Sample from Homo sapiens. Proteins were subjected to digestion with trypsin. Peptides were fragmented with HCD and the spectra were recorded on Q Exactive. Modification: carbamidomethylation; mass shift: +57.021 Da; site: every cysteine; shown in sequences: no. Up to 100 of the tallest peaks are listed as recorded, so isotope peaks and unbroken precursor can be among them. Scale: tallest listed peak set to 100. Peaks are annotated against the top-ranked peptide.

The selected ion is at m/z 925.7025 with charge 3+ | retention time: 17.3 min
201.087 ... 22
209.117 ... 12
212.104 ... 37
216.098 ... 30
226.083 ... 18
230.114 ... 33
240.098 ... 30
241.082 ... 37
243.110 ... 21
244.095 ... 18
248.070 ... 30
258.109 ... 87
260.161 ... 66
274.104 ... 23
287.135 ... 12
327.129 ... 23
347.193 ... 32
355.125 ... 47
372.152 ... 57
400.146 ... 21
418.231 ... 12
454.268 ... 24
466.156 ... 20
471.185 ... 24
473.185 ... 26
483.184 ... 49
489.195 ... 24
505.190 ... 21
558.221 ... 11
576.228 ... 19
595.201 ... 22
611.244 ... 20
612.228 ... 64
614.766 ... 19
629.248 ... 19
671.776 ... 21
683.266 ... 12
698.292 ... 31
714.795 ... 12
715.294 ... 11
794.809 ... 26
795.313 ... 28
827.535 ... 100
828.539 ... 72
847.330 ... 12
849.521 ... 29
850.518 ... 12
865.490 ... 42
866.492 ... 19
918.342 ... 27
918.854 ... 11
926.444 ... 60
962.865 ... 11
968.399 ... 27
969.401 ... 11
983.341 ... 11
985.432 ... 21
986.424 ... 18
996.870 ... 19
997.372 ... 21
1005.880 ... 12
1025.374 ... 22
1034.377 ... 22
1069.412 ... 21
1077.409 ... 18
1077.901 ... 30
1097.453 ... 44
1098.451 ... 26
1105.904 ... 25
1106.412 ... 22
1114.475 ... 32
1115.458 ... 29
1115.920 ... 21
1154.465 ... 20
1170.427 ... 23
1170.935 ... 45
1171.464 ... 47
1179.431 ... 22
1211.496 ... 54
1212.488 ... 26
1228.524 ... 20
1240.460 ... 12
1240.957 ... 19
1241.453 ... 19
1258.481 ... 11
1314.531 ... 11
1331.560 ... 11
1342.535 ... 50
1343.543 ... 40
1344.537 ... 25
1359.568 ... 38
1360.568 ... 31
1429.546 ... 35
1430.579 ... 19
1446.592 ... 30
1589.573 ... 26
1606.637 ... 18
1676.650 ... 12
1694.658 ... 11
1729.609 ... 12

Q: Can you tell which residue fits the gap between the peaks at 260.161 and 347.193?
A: Gap 87.032: serine (S), residue mass 87.032.

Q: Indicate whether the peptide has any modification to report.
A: None to report.

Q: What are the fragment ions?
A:
- 201.087: int EA
- 216.098: int SAG
- 226.083: int EN-H2O
- 230.114: a2
- 240.098: b2-H2O
- 241.082: b2-NH3
- 243.110: int NQ
- 244.095: int EN
- 248.070: int SC
- 258.109: b2
- 260.161: y3
- 274.104: int SGE
- 287.135: int ASAG
- 347.193: y4
- 355.125: b3-NH3
- 372.152: b3
- 418.231: y5
- 483.184: b4-NH3
- 611.244: b5-H2O
- 612.228: b5-NH3
- 614.766: b11++
- 629.248: b5
- 671.776: b12-NH3++
- 683.266: b6-NH3
- 714.795: b13-H2O++
- 715.294: b13-H2O++ isotope
- 794.809: b14-H2O++
- 795.313: b14-NH3++
- 847.330: b15++
- 918.342: b16-H2O++
- 968.399: b8-NH3
- 969.401: b8-NH3 isotope
- 985.432: b8
- 1034.377: b19-NH3++
- 1077.409: b20-H2O++
- 1077.901: b20-NH3++
- 1097.453: b9-NH3
- 1098.451: b9-NH3 isotope
- 1105.904: b21-H2O++
- 1106.412: b21-H2O++ isotope
- 1114.475: b9
- 1154.465: b10-NH3
- 1170.427: b22-H2O++
- 1170.935: b22-NH3++
- 1179.431: b22++
- 1211.496: b11-NH3
- 1228.524: b11
- 1258.481: b24++
- 1331.560: a12
- 1342.535: b12-NH3
- 1343.543: b12-NH3 isotope
- 1344.537: b12-NH3 2nd isotope
- 1359.568: b12
- 1360.568: b12 isotope
- 1446.592: b13
- 1606.637: b14
- 1676.650: b15-NH3

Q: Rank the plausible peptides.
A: QENQEAEREGGMSCSCSSGSGEASAGL [confident]